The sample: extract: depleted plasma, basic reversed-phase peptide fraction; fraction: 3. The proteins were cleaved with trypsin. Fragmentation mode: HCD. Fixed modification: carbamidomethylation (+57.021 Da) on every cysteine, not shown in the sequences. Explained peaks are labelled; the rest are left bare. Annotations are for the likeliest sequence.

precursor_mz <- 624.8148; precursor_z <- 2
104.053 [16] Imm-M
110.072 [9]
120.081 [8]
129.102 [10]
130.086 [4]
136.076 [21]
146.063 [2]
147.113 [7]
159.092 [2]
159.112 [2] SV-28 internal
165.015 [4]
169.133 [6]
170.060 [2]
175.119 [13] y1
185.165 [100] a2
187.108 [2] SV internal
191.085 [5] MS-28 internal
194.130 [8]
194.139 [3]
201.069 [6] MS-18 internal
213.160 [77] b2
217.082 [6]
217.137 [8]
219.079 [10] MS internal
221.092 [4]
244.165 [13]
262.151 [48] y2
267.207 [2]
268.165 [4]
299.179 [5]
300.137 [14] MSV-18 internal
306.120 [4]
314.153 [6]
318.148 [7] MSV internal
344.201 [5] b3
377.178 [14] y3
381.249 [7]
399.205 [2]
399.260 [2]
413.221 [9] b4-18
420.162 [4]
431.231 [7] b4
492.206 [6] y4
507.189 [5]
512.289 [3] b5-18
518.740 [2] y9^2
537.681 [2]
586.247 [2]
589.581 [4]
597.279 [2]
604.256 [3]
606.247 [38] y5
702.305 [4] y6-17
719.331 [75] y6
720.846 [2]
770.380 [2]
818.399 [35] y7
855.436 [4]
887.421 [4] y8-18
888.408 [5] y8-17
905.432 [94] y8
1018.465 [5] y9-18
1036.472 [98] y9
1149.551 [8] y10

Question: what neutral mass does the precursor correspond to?
It comes to 1247.615 Da, via (m/z − 1.00728) × 2.

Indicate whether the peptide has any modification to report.
Yes, the peptide carries deamidation on N9.

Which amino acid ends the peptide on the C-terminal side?
Arginine (R)

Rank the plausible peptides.
1. VLMSVLNDN(+0.98)SR [99%]